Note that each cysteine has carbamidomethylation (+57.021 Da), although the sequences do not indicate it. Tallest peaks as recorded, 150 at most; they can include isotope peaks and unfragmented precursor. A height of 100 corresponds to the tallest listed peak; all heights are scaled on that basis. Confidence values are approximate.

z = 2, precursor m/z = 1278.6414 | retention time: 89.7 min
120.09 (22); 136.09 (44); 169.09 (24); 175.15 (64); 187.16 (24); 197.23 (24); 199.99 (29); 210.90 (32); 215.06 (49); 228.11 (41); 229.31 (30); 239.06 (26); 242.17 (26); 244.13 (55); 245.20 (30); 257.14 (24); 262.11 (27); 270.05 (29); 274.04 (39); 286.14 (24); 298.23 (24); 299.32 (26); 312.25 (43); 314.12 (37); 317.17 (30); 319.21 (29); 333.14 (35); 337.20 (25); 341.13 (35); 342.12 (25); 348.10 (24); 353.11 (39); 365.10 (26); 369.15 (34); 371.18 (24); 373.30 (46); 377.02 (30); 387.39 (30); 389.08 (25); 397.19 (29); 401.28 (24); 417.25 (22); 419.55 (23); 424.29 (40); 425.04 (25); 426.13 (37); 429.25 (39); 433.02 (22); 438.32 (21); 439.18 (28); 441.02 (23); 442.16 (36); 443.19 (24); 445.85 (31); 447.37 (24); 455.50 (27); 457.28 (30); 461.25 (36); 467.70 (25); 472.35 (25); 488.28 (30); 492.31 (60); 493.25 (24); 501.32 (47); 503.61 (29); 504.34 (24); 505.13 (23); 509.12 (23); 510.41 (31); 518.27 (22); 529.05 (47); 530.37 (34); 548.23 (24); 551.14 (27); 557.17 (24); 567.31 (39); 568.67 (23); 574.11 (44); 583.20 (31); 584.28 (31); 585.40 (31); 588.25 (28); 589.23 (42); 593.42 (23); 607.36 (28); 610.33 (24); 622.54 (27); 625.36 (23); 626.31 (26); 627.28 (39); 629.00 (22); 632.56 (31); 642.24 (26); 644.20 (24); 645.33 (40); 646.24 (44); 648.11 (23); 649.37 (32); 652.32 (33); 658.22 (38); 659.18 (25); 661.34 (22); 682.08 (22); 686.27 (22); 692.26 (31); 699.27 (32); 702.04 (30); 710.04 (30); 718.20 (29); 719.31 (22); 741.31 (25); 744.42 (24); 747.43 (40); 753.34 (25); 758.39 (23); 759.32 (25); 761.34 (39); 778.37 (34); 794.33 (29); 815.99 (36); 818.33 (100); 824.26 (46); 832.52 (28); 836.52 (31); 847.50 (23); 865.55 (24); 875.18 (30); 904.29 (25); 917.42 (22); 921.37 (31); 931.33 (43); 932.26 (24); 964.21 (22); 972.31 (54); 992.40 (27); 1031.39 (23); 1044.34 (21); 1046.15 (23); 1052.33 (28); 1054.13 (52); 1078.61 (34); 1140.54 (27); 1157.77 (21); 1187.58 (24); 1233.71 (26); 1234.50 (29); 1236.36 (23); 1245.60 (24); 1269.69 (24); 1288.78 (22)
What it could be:
  LNATEQQNSGLLDQLLGEGEISAR, probability 90%
Modified residues: none
Backbone bonds with an ion: 9 of 23
Observed mass: 2555.268 Da
Order taken from the database: L1-N2, T4-E5, Q6-Q14, E18-I21, S22-A23
Fragment matches: y1+ 175.15 | a2+ 199.99 | b2+ 228.11 | b3+ 299.32 | y3+ 333.14 | b5+ 529.05 | y7+ 761.34 | y8+ 818.33 | y9+ 931.33 | y9+ isotope 932.26 | y10+ 1044.34

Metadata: The sample derives from Salmonella phage SPN3US. Sample conditions: material: cells; medium: M9CA medium with glucose. Digestion of the proteins employed trypsin. Measurements were performed with Orbitrap Fusion Lumos as the instrument. Fragment masses are of low resolution, good to about 0.5 m/z.